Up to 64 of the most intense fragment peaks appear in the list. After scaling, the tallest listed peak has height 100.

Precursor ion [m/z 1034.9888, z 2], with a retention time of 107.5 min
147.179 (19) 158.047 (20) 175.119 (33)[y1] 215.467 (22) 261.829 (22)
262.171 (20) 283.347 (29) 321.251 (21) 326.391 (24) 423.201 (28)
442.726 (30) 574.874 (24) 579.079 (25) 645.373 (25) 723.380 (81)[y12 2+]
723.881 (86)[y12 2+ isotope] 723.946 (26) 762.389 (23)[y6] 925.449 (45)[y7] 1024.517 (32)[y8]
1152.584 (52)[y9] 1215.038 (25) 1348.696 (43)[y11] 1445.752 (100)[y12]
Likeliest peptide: YSNDGSPPVQVYWNSLSR
Est. probability: 0.90
Alternative assignments: none
PTMs: none
Elemental formula: C92H133N25O30
Theoretical neutral mass: 2067.9650 Da
Precursor mass error: -1.0 ppm
Share of listed intensity explained: 58%
Cleavages seen: 7 of 17
From protein: Cullin-9 (LOC127361208, A0A8P4KH06)
Residues: 527-544
Order not shown by the fragments: Y1-S6, P8-V9, W13-S17

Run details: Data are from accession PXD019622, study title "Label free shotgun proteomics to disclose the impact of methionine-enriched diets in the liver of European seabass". The analysed material came from Dicentrarchus labrax. Sample conditions: material: liver; time: 85 days of feeding. Digested with trypsin. Measurements were performed with Q Exactive as the instrument.